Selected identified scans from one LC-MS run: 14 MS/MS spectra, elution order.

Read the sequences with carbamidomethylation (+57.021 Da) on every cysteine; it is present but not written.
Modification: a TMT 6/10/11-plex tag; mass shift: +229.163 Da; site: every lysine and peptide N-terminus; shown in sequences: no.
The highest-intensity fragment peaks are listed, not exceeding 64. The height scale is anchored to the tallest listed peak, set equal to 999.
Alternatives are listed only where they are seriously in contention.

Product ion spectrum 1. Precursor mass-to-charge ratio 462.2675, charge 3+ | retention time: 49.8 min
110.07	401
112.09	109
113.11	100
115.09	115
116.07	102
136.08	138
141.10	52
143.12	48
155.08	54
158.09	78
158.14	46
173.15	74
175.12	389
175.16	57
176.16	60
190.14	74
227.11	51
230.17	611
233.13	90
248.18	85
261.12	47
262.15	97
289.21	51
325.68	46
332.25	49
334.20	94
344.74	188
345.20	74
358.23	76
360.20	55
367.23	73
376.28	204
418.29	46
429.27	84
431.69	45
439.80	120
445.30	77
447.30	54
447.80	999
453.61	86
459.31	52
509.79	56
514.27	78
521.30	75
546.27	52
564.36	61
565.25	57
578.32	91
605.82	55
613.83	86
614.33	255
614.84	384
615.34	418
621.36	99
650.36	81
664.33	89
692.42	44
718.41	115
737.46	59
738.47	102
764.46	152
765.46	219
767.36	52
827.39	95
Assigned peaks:
- y1, 376.28
- y4, 621.36
- y5, 718.41
- y8 2+, 509.79
- b1, 367.23
- b4 2+, 334.20
- b4-NH3, 650.36
- b4-NH3 2+, 325.68
- imm H, 110.07
- imm R-NH3, 112.09
- tag ion, 230.17
Interpretation: HSGRPGGMK
Match confidence: 0.99

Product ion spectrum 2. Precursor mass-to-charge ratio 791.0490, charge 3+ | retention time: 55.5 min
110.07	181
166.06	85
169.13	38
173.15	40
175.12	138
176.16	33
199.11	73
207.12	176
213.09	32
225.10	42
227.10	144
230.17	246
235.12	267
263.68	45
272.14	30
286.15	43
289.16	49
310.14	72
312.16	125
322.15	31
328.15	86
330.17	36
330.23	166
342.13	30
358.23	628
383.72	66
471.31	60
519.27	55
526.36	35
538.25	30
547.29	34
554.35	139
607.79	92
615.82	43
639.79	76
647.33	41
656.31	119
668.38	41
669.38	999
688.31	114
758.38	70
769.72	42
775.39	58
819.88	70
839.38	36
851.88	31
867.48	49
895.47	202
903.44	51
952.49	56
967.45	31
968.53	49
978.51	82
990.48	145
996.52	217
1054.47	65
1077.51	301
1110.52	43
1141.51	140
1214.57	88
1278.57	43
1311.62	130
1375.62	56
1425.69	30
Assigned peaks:
- y1, 175.12
- y2, 289.16
- y6, 839.38
- y7, 967.45
- y8, 1054.47
- y9, 1141.51
- y10, 1278.57
- y10 2+, 639.79
- y11, 1375.62
- y11 2+, 688.31
- y14 2+, 851.88
- b1, 358.23
- b3, 554.35
- b4, 669.38
- b6, 895.47
- b7, 996.52
- b9 2+, 615.82
- y2-NH3, 272.14
- y4-CH4SO, 519.27
- y5-CH4SO, 647.33
- y6-CH4SO, 775.39
- y7-CH4SO, 903.44
- y8-CH4SO, 990.48
- y9-CH4SO, 1077.51
- y10-CH4SO, 1214.57
- y10-CH4SO 2+, 607.79
- y11-CH4SO, 1311.62
- y11-CH4SO 2+, 656.31
- y14-CH4SO 2+, 819.88
- b7-H2O, 978.51
- a1, 330.23
- a3, 526.36
- a6, 867.48
- a7, 968.53
- precursor-CH4SO 3+, 769.72
- int. TP, 199.11
- int. PH-CO, 207.12
- int. DP, 213.09
- int. HS, 225.10
- int. PE, 227.10
- int. PH, 235.12
- int. PET-H2O, 310.14
- int. PVD, 312.16
- int. PHS, 322.15
- int. PET, 328.15
- int. DPE, 342.13
- int. PVDPE, 538.25
- imm H, 110.07
- tag ion, 230.17
Interpretation: QPVDPETPHSSQQQFM(ox)NR
Match confidence: 0.99

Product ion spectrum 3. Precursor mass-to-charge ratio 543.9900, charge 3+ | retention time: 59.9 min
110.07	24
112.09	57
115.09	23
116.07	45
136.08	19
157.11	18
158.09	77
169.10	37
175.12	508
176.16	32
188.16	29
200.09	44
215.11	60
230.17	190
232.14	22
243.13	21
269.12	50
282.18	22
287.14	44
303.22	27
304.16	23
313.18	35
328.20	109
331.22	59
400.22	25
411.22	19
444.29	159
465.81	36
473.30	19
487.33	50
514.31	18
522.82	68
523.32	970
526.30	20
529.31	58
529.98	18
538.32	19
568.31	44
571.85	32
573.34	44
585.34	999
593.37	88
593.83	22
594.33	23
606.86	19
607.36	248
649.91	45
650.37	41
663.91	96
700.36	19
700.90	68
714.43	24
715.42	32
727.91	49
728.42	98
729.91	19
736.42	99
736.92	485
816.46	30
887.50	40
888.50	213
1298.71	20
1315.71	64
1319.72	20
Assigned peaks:
- y1, 175.12
- y2, 304.16
- y5, 585.34
- y6, 700.36
- y7 2+, 529.31
- y9 2+, 650.37
- b1, 331.22
- b3, 573.34
- b4 2+, 465.81
- b5 2+, 523.32
- b6 2+, 571.85
- b7 2+, 607.36
- b8 2+, 663.91
- b9 2+, 728.42
- y1-H2O, 157.11
- y1-NH3, 158.09
- y2-NH3, 287.14
- y3-NH3, 400.22
- y5-NH3, 568.31
- b5-H2O 2+, 514.31
- a1, 303.22
- int. PA, 169.10
- int. IE, 243.13
- int. PAL, 282.18
- int. PALE, 411.22
- int. KD, 473.30
- int. IEKD, 715.42
- imm R-NH3, 112.09
- tag ion, 230.17
Interpretation: TIEKDPALER
Match confidence: 0.99

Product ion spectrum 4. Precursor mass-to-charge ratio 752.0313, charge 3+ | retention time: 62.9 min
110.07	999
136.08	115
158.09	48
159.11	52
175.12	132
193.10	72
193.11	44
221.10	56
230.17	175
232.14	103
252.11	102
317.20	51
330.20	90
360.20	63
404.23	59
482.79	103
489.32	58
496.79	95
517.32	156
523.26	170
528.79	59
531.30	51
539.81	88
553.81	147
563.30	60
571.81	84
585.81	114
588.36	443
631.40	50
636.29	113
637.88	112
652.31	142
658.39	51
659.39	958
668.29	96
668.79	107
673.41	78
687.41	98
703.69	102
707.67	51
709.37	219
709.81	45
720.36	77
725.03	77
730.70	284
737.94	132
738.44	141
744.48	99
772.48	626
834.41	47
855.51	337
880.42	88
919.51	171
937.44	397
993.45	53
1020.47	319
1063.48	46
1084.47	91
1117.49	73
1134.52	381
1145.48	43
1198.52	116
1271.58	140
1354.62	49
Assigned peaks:
- y1, 175.12
- y2, 232.14
- y3, 360.20
- y4, 523.26
- y5, 652.31
- y7, 880.42
- y8, 937.44
- y9, 1084.47
- y10, 1198.52
- y11 2+, 668.29
- b1, 317.20
- b2, 404.23
- b3, 517.32
- b4, 588.36
- b5, 659.39
- b6, 772.48
- b7, 919.51
- b8 2+, 528.79
- b9 2+, 585.81
- y1-NH3, 158.09
- y9-CH4SO, 1020.47
- y10-CH4SO, 1134.52
- y11-CH4SO, 1271.58
- y11-CH4SO 2+, 636.29
- b7-CH4SO, 855.51
- a3, 489.32
- a5, 631.40
- a6, 744.48
- precursor-CH4SO 3+, 730.70
- int. HN, 252.11
- imm H, 110.07
- imm Y, 136.08
- tag ion, 230.17
- y11 2+ M+1, 668.79
Interpretation: SSLAALM(ox)HNM(ox)GEVEYQGR
Match confidence: 0.99

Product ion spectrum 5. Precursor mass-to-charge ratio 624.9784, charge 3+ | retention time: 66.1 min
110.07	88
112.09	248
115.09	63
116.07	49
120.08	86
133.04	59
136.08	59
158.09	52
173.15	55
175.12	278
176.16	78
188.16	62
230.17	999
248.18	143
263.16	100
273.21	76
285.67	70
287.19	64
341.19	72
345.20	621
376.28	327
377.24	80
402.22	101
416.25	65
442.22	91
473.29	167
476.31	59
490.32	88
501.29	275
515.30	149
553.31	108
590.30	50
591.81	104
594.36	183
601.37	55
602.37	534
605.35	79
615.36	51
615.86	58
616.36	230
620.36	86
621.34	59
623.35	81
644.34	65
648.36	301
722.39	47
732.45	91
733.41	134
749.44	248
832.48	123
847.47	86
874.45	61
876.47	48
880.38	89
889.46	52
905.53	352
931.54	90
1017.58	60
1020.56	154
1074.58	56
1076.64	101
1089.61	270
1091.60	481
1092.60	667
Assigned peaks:
- y1, 175.12
- y4, 590.30
- y7, 889.46
- b1, 416.25
- b2, 553.31
- b3 2+, 341.19
- b5 2+, 442.22
- y1-NH3, 158.09
- imm H, 110.07
- imm R-NH3, 112.09
- tag ion, 230.17
Interpretation: WHQSDTGELTWQR
Match confidence: 0.90
Likely also present: DGVFPEK (2+), giving y1 376.28, b2 402.22, b3 501.29, y3 602.37, b4 648.36, y4 749.44, b6 874.45, y6 905.53

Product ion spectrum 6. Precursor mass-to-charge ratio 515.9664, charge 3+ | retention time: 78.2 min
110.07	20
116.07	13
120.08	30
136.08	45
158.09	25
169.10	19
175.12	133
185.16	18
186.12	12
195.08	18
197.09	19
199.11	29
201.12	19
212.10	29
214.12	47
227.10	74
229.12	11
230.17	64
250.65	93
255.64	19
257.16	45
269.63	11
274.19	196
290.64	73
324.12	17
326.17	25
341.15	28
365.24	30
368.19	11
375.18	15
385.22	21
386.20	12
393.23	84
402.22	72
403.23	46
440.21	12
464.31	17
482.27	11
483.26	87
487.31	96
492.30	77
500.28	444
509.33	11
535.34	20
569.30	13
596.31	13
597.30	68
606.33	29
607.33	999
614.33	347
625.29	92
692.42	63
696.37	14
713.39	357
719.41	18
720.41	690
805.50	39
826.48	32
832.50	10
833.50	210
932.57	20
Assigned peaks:
- y1, 175.12
- y2, 274.19
- y3, 403.23
- y4, 500.28
- y4 2+, 250.65
- y5, 614.33
- y6, 713.39
- y7, 826.48
- b1, 393.23
- b2, 492.30
- b3, 607.33
- b4, 720.41
- b5, 833.50
- b6, 932.57
- y1-NH3, 158.09
- y2-NH3, 257.16
- y3-H2O, 385.22
- y3-NH3, 386.20
- y4-H2O, 482.27
- y4-NH3, 483.26
- y5-H2O, 596.31
- y5-NH3, 597.30
- y6-NH3, 696.37
- a1, 365.24
- a2, 464.31
- a4, 692.42
- a5, 805.50
- int. VN-CO, 186.12
- int. PE-CO, 199.11
- int. DL-CO, 201.12
- int. NP, 212.10
- int. VN, 214.12
- int. PE, 227.10
- int. DL, 229.12
- int. PEV, 326.17
- int. NPE, 341.15
- int. VNPE, 440.21
- imm Y, 136.08
- tag ion, 230.17
Interpretation: YVDLIVNPEVR
Match confidence: 0.99

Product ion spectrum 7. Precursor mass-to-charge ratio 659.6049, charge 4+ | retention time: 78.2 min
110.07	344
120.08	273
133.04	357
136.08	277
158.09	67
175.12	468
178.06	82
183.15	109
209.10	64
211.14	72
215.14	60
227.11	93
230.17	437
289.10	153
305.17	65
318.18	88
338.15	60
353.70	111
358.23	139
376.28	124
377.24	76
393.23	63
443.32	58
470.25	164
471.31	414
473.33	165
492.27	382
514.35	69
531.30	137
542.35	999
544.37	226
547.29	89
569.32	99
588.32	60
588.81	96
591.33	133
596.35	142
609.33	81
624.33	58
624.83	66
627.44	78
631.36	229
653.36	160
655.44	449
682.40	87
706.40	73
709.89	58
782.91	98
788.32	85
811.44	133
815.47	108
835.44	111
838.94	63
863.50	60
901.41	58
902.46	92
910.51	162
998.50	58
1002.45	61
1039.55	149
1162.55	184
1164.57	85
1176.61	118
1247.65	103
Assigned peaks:
- y1, 175.12
- y4, 470.25
- y5, 569.32
- y6, 682.40
- y7, 811.44
- y8, 910.51
- y9, 1039.55
- y10, 1176.61
- y10 2+, 588.81
- y11, 1247.65
- y11 2+, 624.33
- y14 2+, 782.91
- b2, 358.23
- b3, 471.31
- b4, 542.35
- b5, 655.44
- b6, 815.47
- y1-NH3, 158.09
- y4-NH3 2+, 227.11
- y16-NH3 2+, 902.46
- a3, 443.32
- a4, 514.35
- a5, 627.44
- int. AH, 209.10
- int. CQ, 289.10
- int. FGI, 318.18
- int. AHE, 338.15
- imm H, 110.07
- imm F, 120.08
- imm C(cam), 133.04
- tag ion, 230.17
- y11 2+ M+1, 624.83
Interpretation: GAIAICQQFGIAHEVEIVSAHR
Match confidence: 0.99

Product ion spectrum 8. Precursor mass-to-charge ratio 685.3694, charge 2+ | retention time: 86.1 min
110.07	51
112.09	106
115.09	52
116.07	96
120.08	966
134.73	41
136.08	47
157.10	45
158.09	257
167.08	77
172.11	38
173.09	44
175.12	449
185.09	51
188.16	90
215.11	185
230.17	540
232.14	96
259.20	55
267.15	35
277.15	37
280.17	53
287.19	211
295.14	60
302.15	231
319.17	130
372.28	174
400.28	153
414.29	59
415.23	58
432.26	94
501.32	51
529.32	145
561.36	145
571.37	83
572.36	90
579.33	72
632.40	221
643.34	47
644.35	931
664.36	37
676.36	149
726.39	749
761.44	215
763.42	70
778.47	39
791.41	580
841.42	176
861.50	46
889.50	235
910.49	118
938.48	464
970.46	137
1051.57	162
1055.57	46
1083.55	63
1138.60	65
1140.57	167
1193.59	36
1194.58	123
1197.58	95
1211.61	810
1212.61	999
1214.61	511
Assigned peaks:
- y1, 175.12
- y2, 232.14
- y3, 319.17
- y4, 432.26
- y5, 579.33
- y6, 726.39
- y7, 841.42
- y8, 970.46
- y9, 1083.55
- b1, 287.19
- b2, 400.28
- b3, 529.32
- b4, 644.35
- b5, 791.41
- b6, 938.48
- b7, 1051.57
- b8, 1138.60
- y1-NH3, 158.09
- y2-NH3, 215.11
- y3-NH3, 302.15
- y4-NH3, 415.23
- a1, 259.20
- a2, 372.28
- a3, 501.32
- a5, 763.42
- a6, 910.49
- precursor-H2O 2+, 676.36
- int. FF-CO, 267.15
- int. FF, 295.14
- imm R-NH3, 112.09
- imm F, 120.08
- tag ion, 230.17
Interpretation: GIEDFFLSGR
Match confidence: 0.99

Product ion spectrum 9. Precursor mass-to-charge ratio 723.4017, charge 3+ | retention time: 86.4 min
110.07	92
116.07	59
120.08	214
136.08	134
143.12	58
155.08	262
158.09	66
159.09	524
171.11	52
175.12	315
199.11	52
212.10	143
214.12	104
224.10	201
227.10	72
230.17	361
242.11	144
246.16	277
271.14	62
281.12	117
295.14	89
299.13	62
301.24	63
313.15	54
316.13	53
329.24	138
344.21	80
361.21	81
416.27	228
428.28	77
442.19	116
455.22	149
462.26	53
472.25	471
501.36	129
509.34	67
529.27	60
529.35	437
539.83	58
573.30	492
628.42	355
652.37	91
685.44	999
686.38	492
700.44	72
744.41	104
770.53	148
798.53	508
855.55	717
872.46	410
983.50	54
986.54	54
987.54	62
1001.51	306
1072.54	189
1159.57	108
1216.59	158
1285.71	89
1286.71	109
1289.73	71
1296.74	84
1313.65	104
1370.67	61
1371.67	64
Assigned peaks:
- y1, 175.12
- y2, 246.16
- y4, 472.25
- y5, 573.30
- y6, 686.38
- y7, 872.46
- y8, 1001.51
- y9, 1072.54
- y10, 1159.57
- y11, 1216.59
- y12, 1313.65
- y13, 1370.67
- b1, 329.24
- b2, 416.27
- b3, 529.35
- b4, 628.42
- b5, 685.44
- b6, 798.53
- b7, 855.55
- b12, 1296.74
- y1-NH3, 158.09
- y4-NH3, 455.22
- y8-H2O, 983.50
- a1, 301.24
- a3, 501.36
- a6, 770.53
- int. GL-CO, 143.12
- int. GP, 155.08
- int. GL, 171.11
- int. TP, 199.11
- int. GPG, 212.10
- int. PGS-H2O, 224.10
- int. PE, 227.10
- int. PGS, 242.11
- int. GPGS, 299.13
- int. PGSA, 313.15
- int. EW, 316.13
- int. PGSAE, 442.19
- imm W, 159.09
- tag ion, 230.17
- y13 M+1, 1371.67
Interpretation: VSIVGLGPGSAEWLTPEAR
Match confidence: 0.99

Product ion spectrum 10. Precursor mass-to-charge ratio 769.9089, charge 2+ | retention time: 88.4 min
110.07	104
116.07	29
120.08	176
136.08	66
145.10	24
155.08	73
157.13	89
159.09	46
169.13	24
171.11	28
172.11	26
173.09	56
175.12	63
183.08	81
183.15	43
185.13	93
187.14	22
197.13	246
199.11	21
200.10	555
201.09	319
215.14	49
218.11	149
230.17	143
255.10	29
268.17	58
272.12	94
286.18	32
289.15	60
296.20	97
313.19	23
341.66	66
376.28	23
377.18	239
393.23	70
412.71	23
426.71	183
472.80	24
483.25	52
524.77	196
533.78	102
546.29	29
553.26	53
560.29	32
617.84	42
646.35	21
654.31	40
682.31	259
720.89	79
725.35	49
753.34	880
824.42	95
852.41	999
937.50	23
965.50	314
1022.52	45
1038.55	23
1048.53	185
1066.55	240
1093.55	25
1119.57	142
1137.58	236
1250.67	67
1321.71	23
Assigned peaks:
- y2, 218.11
- y3, 289.15
- b1, 393.23
- b2, 553.26
- b3, 682.31
- b4, 753.34
- b5, 852.41
- b6, 965.50
- b7, 1066.55
- b8, 1137.58
- b9, 1250.67
- b10, 1321.71
- y2-H2O, 200.10
- y2-NH3, 201.09
- y3-NH3, 272.12
- b7-H2O, 1048.53
- b8-H2O, 1119.57
- a3, 654.31
- a4, 725.35
- a5, 824.42
- a6, 937.50
- a7, 1038.55
- int. TA-CO, 145.10
- int. TA-H2O, 155.08
- int. AI-CO, 157.13
- int. AV, 171.11
- int. TA, 173.09
- int. AI, 185.13
- int. LT-CO, 187.14
- int. LT-H2O, 197.13
- int. LT, 215.14
- int. LTA-H2O, 268.17
- int. LTA, 286.18
- int. IAQ, 313.19
- imm Y, 136.08
- tag ion, 230.17
Interpretation: YCEAVLTAIAQA
Match confidence: 0.99

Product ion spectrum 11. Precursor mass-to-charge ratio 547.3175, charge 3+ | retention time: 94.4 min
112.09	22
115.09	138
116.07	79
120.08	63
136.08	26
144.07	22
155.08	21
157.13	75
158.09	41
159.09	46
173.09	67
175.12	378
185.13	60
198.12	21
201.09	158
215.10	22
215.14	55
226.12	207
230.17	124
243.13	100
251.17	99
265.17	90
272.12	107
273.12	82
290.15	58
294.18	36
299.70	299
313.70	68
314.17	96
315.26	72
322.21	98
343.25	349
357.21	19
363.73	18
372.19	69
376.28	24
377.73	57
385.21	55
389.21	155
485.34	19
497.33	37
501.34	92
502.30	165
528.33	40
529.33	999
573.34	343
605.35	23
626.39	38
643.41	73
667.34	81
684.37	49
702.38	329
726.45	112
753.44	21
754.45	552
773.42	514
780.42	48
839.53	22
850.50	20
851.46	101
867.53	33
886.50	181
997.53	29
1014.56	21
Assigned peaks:
- y1, 175.12
- y2, 290.15
- y3, 389.21
- y4, 502.30
- y5, 573.34
- y6, 702.38
- y7, 773.42
- y8, 886.50
- y9, 1014.56
- b1, 343.25
- b2, 529.33
- b3, 626.39
- b4, 754.45
- b5, 867.53
- y1-NH3, 158.09
- y2-NH3, 273.12
- y3-NH3, 372.19
- y6-H2O, 684.37
- y9-NH3, 997.53
- b5-NH3, 850.50
- a1, 315.26
- a2, 501.34
- a4, 726.45
- a5, 839.53
- int. IA-CO, 157.13
- int. AE-CO, 173.09
- int. IA, 185.13
- int. PQ-CO, 198.12
- int. AE, 201.09
- int. VD, 215.10
- int. PQ, 226.12
- int. AEA, 272.12
- int. IAE, 314.17
- int. IAEA, 385.21
- imm R-NH3, 112.09
- imm W, 159.09
- tag ion, 230.17
Interpretation: LWPQIAEAIVDR
Match confidence: 0.99

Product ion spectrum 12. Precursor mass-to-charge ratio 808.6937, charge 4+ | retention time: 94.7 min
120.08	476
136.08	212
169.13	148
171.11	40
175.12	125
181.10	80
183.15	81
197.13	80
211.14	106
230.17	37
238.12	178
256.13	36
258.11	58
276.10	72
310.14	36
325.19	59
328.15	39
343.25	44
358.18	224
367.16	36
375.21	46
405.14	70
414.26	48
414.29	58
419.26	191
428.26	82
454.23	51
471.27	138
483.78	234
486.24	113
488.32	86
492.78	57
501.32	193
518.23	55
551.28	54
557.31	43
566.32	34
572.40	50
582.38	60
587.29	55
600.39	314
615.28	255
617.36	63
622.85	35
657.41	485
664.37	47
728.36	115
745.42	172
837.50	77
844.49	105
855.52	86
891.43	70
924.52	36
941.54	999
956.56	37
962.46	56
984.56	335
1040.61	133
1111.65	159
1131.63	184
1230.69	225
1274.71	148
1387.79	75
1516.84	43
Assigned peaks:
- y1, 175.12
- y4, 488.32
- y5, 617.36
- y6, 745.42
- y7, 844.49
- y8, 941.54
- y8 2+, 471.27
- y9, 1040.61
- y10, 1111.65
- y11, 1274.71
- y12, 1387.79
- y13, 1516.84
- b1, 343.25
- b2, 414.29
- b3, 501.32
- b4, 600.39
- b5, 657.41
- b7, 855.52
- b8, 984.56
- b9, 1131.63
- b10, 1230.69
- y8-NH3, 924.52
- b4-H2O, 582.38
- b7-H2O, 837.50
- a4, 572.40
- a8, 956.56
- int. VP-CO, 169.13
- int. AV, 171.11
- int. PL-CO, 183.15
- int. VP, 197.13
- int. PL, 211.14
- int. GPT-H2O, 238.12
- int. GPT, 256.13
- int. QE, 258.11
- int. M(ox)Q, 276.10
- int. PTE-H2O, 310.14
- int. PVQ, 325.19
- int. PTE, 328.15
- int. PLM(ox), 358.18
- int. M(ox)QE, 405.14
- int. PVQE, 454.23
- int. PLM(ox)Q, 486.24
- int. LM(ox)QE, 518.23
- int. PLM(ox)QE, 615.28
- int. PLM(ox)QEL, 728.36
- imm F, 120.08
- imm Y, 136.08
- tag ion, 230.17
Interpretation: IASVGPTEFVPLM(ox)QELYAVPVQESLIR
Match confidence: 0.99

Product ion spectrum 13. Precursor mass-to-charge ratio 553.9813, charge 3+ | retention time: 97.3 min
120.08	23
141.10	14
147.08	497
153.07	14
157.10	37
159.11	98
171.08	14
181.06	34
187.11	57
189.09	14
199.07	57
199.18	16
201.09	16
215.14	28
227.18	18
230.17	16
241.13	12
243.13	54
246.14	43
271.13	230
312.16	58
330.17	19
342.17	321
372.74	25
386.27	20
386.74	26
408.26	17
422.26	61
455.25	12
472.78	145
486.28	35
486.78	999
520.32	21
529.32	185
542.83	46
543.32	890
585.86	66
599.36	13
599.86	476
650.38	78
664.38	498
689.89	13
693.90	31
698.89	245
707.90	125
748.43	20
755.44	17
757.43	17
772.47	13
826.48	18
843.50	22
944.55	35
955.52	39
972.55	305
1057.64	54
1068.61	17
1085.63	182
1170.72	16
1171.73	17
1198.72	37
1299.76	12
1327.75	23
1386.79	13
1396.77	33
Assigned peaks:
- y2, 147.08
- y3, 246.14
- b1, 386.27
- b4, 772.47
- b4 2+, 386.74
- b5, 843.50
- b5 2+, 422.26
- b6, 972.55
- b6 2+, 486.78
- b7, 1085.63
- b7 2+, 543.32
- b8, 1198.72
- b8 2+, 599.86
- b9, 1327.75
- b9 2+, 664.38
- b10 2+, 707.90
- b11 2+, 757.43
- b4-NH3, 755.44
- b5-NH3, 826.48
- b6-NH3, 955.52
- b7-NH3, 1068.61
- b10-H2O, 1396.77
- b10-H2O 2+, 698.89
- b11-H2O 2+, 748.43
- a6, 944.55
- a7, 1057.64
- a8, 1170.72
- a9, 1299.76
- int. VG, 157.10
- int. SV-CO, 159.11
- int. SV, 187.11
- int. IL-CO, 199.18
- int. AE, 201.09
- int. EI-CO, 215.14
- int. IL, 227.18
- int. EI, 243.13
- int. LES-H2O, 312.16
- int. LES, 330.17
- tag ion, 230.17
- a8 M+1, 1171.73
Interpretation: RWTVAEILESVGA
Match confidence: 0.99

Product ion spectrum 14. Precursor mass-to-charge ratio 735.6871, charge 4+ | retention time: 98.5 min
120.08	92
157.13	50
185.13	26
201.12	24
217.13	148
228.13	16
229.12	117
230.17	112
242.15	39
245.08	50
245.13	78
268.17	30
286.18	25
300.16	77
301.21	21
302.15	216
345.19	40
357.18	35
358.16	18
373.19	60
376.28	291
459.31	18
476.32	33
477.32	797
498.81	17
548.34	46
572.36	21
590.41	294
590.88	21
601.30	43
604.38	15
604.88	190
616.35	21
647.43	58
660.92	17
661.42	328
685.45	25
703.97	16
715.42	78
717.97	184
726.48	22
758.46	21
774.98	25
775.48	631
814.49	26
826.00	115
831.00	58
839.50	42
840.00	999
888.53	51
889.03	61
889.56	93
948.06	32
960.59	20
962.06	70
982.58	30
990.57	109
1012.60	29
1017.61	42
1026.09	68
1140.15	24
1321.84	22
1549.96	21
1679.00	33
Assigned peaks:
- y1, 376.28
- y2, 477.32
- y3, 590.41
- y6, 889.56
- y7, 960.59
- y8, 1017.61
- b1, 301.21
- b7 2+, 498.81
- b8 2+, 548.34
- b9 2+, 604.88
- b10, 1321.84
- b11 2+, 717.97
- b12, 1549.96
- b12 2+, 775.48
- b13, 1679.00
- b13 2+, 840.00
- b14 2+, 888.53
- b15 2+, 962.06
- b16 2+, 990.57
- b17 2+, 1026.09
- b19 2+, 1140.15
- y2-H2O, 459.31
- y5-H2O, 758.46
- b13-H2O 2+, 831.00
- int. AL-CO, 157.13
- int. AL, 185.13
- int. LS, 201.12
- int. PF-CO, 217.13
- int. EV, 229.12
- int. GAL, 242.15
- int. DE, 245.08
- int. PF, 245.13
- int. AIT-H2O, 268.17
- int. AIT, 286.18
- int. ALD, 300.16
- int. PFG, 302.15
- int. GALD, 357.18
- int. LDE, 358.16
- int. PFGA, 373.19
- int. PFGALD, 601.30
- imm F, 120.08
- tag ion, 230.17
- b14 2+ M+1, 889.03
Interpretation: ALSIRPEVLILDEPFGALDAITK
Match confidence: 0.99

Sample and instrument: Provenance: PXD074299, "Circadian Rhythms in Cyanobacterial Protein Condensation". Sampled organism(s): Synechococcus elongatus PCC 7942 = FACHB-805. Recorded for this sample: strain: PCC 7942; time: dawn; extract: soluble supernatant fraction. Protein cleavage by trypsin. Fragmentation was carried out by HCD, with Orbitrap Fusion Lumos as the instrument.